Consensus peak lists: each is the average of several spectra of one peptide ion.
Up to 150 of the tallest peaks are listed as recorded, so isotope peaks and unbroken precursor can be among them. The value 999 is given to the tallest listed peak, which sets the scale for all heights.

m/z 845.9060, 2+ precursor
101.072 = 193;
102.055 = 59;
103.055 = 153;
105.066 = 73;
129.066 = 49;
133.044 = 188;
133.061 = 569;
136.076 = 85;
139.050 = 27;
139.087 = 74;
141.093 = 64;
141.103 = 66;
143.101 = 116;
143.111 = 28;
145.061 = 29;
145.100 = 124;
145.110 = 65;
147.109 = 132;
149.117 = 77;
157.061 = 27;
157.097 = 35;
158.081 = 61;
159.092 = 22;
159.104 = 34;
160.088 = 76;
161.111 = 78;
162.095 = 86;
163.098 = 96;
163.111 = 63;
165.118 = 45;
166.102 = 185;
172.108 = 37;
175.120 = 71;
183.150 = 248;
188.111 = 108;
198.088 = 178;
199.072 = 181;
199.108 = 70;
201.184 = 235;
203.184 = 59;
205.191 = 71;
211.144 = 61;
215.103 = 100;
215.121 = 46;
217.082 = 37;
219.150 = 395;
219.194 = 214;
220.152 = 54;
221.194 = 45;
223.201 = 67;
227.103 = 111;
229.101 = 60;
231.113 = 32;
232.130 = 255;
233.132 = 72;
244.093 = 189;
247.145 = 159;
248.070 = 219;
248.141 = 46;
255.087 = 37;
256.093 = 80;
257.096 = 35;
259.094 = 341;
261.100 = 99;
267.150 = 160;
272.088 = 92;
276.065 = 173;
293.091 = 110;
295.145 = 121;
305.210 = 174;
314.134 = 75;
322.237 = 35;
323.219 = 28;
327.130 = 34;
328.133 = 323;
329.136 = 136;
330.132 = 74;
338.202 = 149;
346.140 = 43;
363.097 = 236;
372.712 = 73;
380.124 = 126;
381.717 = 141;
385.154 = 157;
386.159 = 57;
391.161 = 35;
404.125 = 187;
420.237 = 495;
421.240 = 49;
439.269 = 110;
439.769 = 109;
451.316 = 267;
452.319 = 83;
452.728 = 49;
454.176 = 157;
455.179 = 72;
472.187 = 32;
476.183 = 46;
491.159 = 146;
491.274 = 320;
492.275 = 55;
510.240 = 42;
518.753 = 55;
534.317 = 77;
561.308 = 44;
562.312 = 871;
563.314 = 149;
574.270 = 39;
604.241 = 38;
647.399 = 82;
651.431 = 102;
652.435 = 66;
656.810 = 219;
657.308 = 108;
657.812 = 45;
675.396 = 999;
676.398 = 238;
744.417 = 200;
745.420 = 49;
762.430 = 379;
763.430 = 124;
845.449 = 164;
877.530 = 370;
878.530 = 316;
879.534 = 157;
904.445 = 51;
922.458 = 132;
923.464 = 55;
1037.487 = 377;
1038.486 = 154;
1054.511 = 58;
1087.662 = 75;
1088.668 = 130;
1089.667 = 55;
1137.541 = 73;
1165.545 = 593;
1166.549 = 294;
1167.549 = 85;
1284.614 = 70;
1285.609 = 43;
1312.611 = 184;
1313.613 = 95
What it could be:
1. [+304.2054]-DAALSC[+57.0215]DQFFVN, confident
Formula: C67[13C]7H111N18[15N]O24S
Calculated monoisotopic mass: 1689.7975 Da
Bonds covered: 11 of 11
Source protein: Small ribosomal subunit protein uS2 (rpsB, P0A7V0)
Position in protein: 82-93
Fragment annotation:
b4: 675.396
b3: 562.312
b8: 1165.545
y1: 133.061
b1: 420.237
b5: 762.430
b7: 1037.487
b2: 491.274
b8 isotope: 1166.549
y2: 232.130
b4 isotope: 676.398
internal-SC[+57.0215]D: 363.097
b5-H2O: 744.417
imm. Q: 101.072
imm. C(cam): 133.044
internal-C[+57.0215]DQ: 404.125
b9: 1312.611
cleaved tag: 305.210
b7 isotope: 1038.486
b3 isotope: 563.314
internal-SC[+57.0215]DQ: 491.159
b6: 922.458
b5 isotope: 763.430
y2-NH3: 215.103
b9 isotope: 1313.613
b8 2nd isotope: 1167.549
a4: 647.399
a3: 534.317
a8: 1137.541
y2 isotope: 233.132
a9: 1284.614
b2 isotope: 492.275
b6 isotope: 923.464
b6-H2O: 904.445
b5-H2O isotope: 745.420
b1 isotope: 421.240
internal-LSC[+57.0215]D: 476.183
a9 isotope: 1285.609
internal-DQF: 391.161

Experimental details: The sample material stems from Escherichia coli. Dissociation method: HCD.